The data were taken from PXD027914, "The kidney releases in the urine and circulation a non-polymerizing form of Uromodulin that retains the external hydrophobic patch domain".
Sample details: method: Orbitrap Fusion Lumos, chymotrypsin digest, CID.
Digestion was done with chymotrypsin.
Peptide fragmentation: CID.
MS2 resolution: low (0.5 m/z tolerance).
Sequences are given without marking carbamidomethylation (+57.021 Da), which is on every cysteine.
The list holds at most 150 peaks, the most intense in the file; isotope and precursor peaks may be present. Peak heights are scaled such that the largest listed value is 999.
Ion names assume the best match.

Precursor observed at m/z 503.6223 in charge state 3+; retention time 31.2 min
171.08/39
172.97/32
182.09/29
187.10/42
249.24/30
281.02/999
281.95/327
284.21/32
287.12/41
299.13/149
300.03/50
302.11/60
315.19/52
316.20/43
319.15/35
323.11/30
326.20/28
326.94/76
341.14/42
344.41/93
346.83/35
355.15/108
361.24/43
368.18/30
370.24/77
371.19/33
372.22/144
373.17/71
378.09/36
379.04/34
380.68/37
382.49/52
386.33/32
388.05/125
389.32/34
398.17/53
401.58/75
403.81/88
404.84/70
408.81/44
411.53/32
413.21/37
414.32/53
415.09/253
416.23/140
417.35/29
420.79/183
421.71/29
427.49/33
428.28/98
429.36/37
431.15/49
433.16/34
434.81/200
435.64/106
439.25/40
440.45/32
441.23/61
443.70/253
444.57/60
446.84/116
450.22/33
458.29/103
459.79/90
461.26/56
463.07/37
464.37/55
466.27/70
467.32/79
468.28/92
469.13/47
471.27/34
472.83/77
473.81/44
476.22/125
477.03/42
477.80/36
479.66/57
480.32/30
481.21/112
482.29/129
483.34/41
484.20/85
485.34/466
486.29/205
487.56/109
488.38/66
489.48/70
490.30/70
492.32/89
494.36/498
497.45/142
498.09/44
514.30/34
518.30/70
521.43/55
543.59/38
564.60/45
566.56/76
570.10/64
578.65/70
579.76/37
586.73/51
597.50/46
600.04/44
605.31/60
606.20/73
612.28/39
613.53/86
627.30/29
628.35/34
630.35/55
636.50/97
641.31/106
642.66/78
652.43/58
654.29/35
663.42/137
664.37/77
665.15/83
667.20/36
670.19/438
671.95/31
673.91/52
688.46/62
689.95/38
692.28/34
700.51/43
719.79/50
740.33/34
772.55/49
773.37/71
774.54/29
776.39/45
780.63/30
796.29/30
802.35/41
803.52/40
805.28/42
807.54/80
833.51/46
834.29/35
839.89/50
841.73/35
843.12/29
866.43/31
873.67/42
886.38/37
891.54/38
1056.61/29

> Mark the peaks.
182.09 (y1), 652.43 (y6), 613.53 (y11^2), 670.19 (y12^2), 171.08 (b2), 284.21 (b3), 1056.61 (b10)

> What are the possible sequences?
1. AVLDKAMKAKVATY (prob. 95%)

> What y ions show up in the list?
y1, y6, y11 and y12.